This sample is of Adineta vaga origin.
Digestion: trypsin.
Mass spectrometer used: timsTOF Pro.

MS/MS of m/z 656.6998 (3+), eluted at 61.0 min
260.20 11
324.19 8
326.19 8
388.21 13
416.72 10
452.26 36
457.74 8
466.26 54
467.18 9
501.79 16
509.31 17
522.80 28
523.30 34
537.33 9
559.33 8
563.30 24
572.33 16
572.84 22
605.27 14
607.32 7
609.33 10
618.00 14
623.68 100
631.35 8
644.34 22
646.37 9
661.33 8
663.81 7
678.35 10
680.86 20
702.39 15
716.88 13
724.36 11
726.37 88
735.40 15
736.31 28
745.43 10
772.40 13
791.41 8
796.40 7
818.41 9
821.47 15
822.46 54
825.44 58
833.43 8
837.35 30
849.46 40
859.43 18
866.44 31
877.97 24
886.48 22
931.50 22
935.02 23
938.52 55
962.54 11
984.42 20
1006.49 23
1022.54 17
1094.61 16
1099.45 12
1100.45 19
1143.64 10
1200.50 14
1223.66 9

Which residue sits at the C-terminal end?
K, that is, lysine.

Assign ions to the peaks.
| m/z | ion |
|---|---|
| 260.20 | y2 |
| 563.30 | y5 |
| 726.37 | y6 |
| 825.44 | y7 |
| 938.52 | y8 |
| 1094.61 | y10 |
| 1223.66 | y11 |
| 680.86 | y12²⁺ |
| 822.46 | y15²⁺ |
| 886.48 | y16²⁺ |
| 935.02 | y17²⁺ |
| 623.68 | y17³⁺ |
| 537.33 | b5 |
| 745.43 | b7 |
| 931.50 | b9 |
| 466.26 | b9²⁺ |
| 1143.64 | b11 |
| 572.33 | b11²⁺ |
| 877.97 | y16-NH3²⁺ |
| 457.74 | b9-NH3²⁺ |
| 467.18 | YSSE internal |
| 509.31 | PQVLA internal |
| 646.37 | PQVLAH internal |
| 572.84 | b11²⁺ 13C |

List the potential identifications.
#1 VPQVLAHEGVLVYSSELK (0.99)